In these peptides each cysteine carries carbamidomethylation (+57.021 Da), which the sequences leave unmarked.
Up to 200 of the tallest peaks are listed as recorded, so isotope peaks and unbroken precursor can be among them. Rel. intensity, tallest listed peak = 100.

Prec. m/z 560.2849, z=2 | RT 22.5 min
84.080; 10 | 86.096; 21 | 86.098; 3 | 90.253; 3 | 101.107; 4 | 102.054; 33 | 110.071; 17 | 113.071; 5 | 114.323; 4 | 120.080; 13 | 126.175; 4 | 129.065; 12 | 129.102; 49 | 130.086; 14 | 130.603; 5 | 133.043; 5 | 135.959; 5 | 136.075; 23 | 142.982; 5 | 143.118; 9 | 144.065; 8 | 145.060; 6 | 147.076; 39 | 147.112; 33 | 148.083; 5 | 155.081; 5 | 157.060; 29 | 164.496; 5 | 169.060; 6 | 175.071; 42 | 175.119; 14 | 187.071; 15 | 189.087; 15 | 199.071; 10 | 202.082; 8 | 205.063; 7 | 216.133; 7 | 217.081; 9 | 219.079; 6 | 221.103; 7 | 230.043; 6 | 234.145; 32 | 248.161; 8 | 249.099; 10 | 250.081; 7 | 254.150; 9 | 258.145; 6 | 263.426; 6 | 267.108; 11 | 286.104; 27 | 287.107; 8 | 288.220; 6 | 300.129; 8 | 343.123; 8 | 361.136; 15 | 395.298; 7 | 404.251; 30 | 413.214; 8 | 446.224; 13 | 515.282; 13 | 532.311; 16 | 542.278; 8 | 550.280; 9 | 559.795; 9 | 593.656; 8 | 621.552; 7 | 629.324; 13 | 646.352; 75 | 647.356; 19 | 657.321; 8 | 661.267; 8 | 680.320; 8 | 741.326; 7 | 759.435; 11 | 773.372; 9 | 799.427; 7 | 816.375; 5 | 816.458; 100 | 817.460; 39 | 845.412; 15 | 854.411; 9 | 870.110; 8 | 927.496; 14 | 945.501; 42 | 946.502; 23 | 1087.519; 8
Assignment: SSEGINQGLSK [secure]
Elemental formula: C45H78N14O19
Error: -1.4 ppm
Explained intensity: 68%
Bond coverage: 8 of 10
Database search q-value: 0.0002
Measured neutral mass: 1118.555 Da
Termini: one end was not made by the enzyme
Order not fixed by the main ion series: G8-L9
Fragment matches:
* 84.08 = imm. K-NH3
* 86.10 = imm. L/I
* 101.11 = imm. K
* 102.05 = imm. E
* 129.10 = y1-H2O
* 130.09 = y1-NH3
* 147.08 = a2
* 147.11 = y1
* 157.06 = b2-H2O
* 169.06 = int. EG-H2O
* 175.07 = b2
* 187.07 = int. EG
* 189.09 = int. SE-CO
* 199.07 = int. SE-H2O
* 216.13 = y2-H2O
* 217.08 = int. SE
* 234.15 = y2
* 258.15 = y5-NH3 2+
* 286.10 = b3-H2O
* 287.11 = b3-H2O M+1
* 300.13 = int. NQG
* 343.12 = b4-H2O
* 361.14 = b4
* 404.25 = y4
* 413.21 = int. GINQ
* 515.28 = y5-NH3
* 532.31 = y5
* 629.32 = y6-NH3
* 646.35 = y6
* 647.36 = y6 M+1
* 759.44 = y7
* 799.43 = y8-NH3
* 816.46 = y8
* 817.46 = y8 M+1
* 927.50 = y9-H2O
* 945.50 = y9
* 946.50 = y9 M+1

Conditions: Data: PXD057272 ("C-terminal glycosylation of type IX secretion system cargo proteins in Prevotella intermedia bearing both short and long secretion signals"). The sample analysed here came from Prevotella intermedia ATCC 25611 = DSM 20706. Sample details: strain: ATCC 25611; medium: brain-heart infusion and tryptic soy broth with hemin, vitamin K and cysteine; time: 24 h growth. The digesting enzyme was trypsin. Run on Orbitrap Fusion Lumos.